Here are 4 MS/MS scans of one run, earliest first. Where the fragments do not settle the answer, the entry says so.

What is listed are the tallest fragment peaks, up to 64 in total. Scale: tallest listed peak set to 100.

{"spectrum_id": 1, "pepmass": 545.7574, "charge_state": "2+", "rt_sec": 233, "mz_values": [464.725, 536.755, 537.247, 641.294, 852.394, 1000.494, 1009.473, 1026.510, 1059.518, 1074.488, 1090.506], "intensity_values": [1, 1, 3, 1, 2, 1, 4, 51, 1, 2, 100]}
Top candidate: RGESM(+15.99)QPNR (prob. 60%)
Ion assignments:
852.394  b8-CH4SO
536.755  precursor-H2O^2+
537.247  precursor-NH3^2+
1090.506  precursor

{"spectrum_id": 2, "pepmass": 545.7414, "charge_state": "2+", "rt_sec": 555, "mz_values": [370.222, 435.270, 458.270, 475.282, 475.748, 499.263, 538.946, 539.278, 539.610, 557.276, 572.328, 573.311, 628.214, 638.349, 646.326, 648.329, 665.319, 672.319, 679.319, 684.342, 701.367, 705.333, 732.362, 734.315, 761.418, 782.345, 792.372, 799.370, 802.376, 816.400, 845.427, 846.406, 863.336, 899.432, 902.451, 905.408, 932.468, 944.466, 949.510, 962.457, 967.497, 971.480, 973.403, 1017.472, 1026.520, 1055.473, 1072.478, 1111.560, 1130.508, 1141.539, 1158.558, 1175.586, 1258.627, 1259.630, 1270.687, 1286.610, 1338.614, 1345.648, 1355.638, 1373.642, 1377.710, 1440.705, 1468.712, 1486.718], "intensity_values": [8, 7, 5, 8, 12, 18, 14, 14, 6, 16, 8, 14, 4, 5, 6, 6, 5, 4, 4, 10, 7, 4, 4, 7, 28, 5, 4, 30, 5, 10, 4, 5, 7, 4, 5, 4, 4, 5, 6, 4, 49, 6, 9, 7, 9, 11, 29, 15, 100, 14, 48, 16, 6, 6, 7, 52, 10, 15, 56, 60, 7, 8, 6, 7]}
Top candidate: EDNC(+57.02)HFLR (prob. 90%)
Share of listed intensity explained: 3%
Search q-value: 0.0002
Taxon: Mus musculus
Order not fixed by the main ion series: E1-D2, F6-R8
Ion assignments:
435.270  y3
572.328  y4
732.362  y5
846.406  y6

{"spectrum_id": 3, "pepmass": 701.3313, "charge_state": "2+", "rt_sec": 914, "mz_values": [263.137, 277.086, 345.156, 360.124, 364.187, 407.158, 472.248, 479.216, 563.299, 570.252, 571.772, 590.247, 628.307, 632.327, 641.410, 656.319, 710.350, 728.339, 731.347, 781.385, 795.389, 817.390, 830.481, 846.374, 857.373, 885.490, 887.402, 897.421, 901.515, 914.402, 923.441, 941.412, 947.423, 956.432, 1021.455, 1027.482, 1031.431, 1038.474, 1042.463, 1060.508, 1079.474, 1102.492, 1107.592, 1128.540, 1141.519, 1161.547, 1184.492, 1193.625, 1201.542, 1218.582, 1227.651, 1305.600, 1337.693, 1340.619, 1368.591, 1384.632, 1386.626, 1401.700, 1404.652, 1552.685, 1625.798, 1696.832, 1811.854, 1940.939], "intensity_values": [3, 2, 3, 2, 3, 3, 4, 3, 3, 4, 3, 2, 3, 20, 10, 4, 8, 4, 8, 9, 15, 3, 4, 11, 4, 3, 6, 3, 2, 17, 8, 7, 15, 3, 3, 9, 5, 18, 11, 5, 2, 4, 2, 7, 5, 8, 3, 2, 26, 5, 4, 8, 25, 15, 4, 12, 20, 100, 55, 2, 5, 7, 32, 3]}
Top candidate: SLYDQYGEEGLK (prob. 90%)
Share of listed intensity explained: 16%
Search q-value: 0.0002
Taxon: Mus musculus
Order not fixed by the main ion series: S1-L2, G7-K12
Ion assignments:
632.327  y6
795.389  y7
923.441  y8
1038.474  y9
1201.542  y10
364.187  b3
479.216  b4
1021.455  y9-NH3
590.247  b5-NH3

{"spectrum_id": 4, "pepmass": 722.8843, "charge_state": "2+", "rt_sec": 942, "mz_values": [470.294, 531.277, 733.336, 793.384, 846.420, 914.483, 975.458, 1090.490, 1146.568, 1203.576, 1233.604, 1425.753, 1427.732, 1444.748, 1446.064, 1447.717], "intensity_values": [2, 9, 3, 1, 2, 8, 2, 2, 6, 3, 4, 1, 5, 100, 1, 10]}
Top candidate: KLLDELSDPEASK (prob. 99%)
Share of listed intensity explained: 82%
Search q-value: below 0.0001
Taxon: Mus musculus
Order not fixed by the main ion series: K1-L2, S7-D8, P9-K13
Ion assignments:
531.277  y5
733.336  y7
846.420  y8
975.458  y9
1090.490  y10
1203.576  y11
470.294  b4
914.483  b8
1444.748  precursor

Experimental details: organism=Mus musculus. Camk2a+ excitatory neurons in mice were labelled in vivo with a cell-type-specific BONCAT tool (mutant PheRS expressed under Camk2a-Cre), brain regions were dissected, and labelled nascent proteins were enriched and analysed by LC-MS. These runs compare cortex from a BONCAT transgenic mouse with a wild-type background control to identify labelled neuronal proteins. Brain tissue sonicated in urea/SDS lysis buffer, lipid and nucleic acid removal, pre-clearing, enrichment of azide-labelled proteins on DBCO agarose beads, digestion, desalting; nanoElute C18 25 cm, 32 min gradient, timsTOF Pro DDA-PASEF. Sample details: extract: BONCAT-labelled protein enrichment (DBCO beads). Protease: trypsin. Source instrument: timsTOF Pro.